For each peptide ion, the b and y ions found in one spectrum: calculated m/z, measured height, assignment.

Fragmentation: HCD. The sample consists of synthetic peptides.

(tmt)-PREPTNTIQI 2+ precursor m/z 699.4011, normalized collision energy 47
132.102	24 (y1)
260.160	6 (y2)
405.737	24 (b5(2+))
462.759	100 (b6(2+))
483.324	28 (b2)
513.282	15 (b7(2+))
612.367	29 (b3)
810.467	11 (b5)
924.510	44 (b6)
1025.558	15 (b7)

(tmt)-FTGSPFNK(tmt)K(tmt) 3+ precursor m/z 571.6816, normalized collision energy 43
367.270	13 (y2(2+))
376.276	94 (y1)
377.239	100 (b1)
424.292	22 (y3(2+))
478.286	35 (b2)
497.826	8 (y4(2+))
535.308	51 (b3)
546.352	95 (y5(2+))
589.869	21 (y6(2+))
618.379	34 (y7(2+))
622.340	93 (b4)
668.903	73 (y8(2+))
733.534	10 (y2)
847.577	17 (y3)
866.461	15 (b6)
980.504	14 (b7)
994.645	9 (y4)
1091.698	24 (y5)
1235.751	4 (y7)

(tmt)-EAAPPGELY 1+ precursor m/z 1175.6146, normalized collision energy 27
359.213	4 (b1)
430.250	11 (b2)
501.287	47 (b3)
578.282	3 (y5)
598.340	11 (b4)
675.335	100 (y6)
746.372	5 (y7)
752.414	3 (b6)
881.457	16 (b7)
994.541	14 (b8)

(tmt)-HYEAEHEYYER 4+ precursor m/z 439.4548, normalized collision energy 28
175.119	31 (y1)
184.118	25 (b1(2+))
265.650	14 (b2(2+))
304.162	28 (y2)
330.171	28 (b3(2+))
332.829	23 (b6(3+))
365.690	20 (b4(2+))
367.229	100 (b1)
375.844	23 (b7(3+))
430.211	32 (b5(2+))
448.698	24 (y6(2+))
467.225	77 (y3)
498.740	63 (b6(2+))
530.292	10 (b2)
548.738	57 (y8(2+))
563.262	28 (b7(2+))
613.260	35 (y9(2+))
630.288	84 (y4)
659.335	11 (b3)
694.791	17 (y10(2+))
759.331	53 (y5)
859.415	45 (b5)
896.390	13 (y6)

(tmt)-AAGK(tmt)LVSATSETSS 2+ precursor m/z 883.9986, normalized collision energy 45
106.050	8 (y1)
193.082	26 (y2)
294.130	3 (y3)
301.207	100 (b1)
372.244	51 (b2)
429.266	28 (b3)
543.358	74 (b7(2+))
578.876	37 (b8(2+))
629.400	49 (b9(2+))
672.916	8 (b10(2+))
737.438	6 (b11(2+))
786.524	34 (b4)
899.608	17 (b5)
998.676	9 (b6)
1085.708	6 (b7)
1156.745	1 (b8)

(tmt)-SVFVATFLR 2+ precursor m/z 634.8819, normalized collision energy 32
175.119	100 (y1)
288.203	8 (y2)
317.202	47 (b1)
416.271	41 (b2)
435.271	6 (y3)
536.319	7 (y4)
563.339	43 (b3)
607.356	22 (y5)
662.407	48 (b4)
706.425	19 (y6)
733.445	46 (b5)
834.492	48 (b6)
853.493	39 (y7)
952.561	26 (y8)
981.561	27 (b7)
1094.645	22 (b8)

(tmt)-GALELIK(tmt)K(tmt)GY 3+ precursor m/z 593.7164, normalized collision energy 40
287.192	20 (b1)
358.229	43 (b2)
471.313	49 (b3)
477.313	14 (y4(2+))
590.397	44 (y6(2+))
592.394	47 (b7(2+))
596.361	55 (y3)
600.355	100 (b4)
654.918	31 (y7(2+))
711.460	28 (y8(2+))
713.440	71 (b5)
826.524	55 (b6)
953.618	23 (y4)

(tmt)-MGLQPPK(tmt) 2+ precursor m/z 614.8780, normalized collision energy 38
361.211	23 (b1)
376.276	53 (y1)
418.232	24 (b2)
473.328	29 (y2)
531.316	39 (b3)
570.381	100 (y3)
659.375	65 (b4)
698.440	4 (y4)
756.428	2 (b5)
811.524	1 (y5)
868.545	7 (y6)

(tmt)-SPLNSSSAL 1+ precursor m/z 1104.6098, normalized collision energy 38
203.139	2 (y2)
317.202	100 (b1)
414.255	8 (b2)
527.339	32 (b3)
641.382	37 (b4)
728.414	18 (b5)
788.415	6 (y8)
815.446	14 (b6)
902.478	12 (b7)
973.515	5 (b8)

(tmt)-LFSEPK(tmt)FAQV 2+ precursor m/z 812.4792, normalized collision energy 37
246.145	2 (y2)
343.254	100 (b1)
490.323	47 (b2)
577.355	33 (b3)
580.858	46 (b6(2+))
654.392	50 (b7(2+))
689.910	57 (b8(2+))
706.397	85 (b4)
753.940	52 (b9(2+))
821.508	9 (y5)
918.561	90 (y6)
1047.604	9 (y7)
1134.636	19 (y8)
1160.708	2 (b6)
1281.704	28 (y9)
1378.813	2 (b8)

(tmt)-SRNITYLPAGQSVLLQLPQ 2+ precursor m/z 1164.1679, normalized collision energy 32
147.076	10 (y1)
244.129	90 (y2)
357.213	15 (y3)
473.303	2 (b2)
485.272	2 (y4)
587.346	1 (b3)
598.356	1 (y5)
623.361	3 (b9(2+))
700.430	3 (b4)
715.901	9 (b11(2+))
759.417	29 (b12(2+))
801.478	3 (b5)
808.952	51 (b13(2+))
865.494	86 (b14(2+))
922.036	61 (b15(2+))
964.541	10 (b6)
986.065	100 (b16(2+))
1042.607	39 (b17(2+))
1077.625	33 (b7)
1245.715	4 (b9)
1250.710	2 (y12)
1302.737	1 (b10)
1430.795	2 (b11)
1616.896	2 (b13)
1729.980	1 (b14)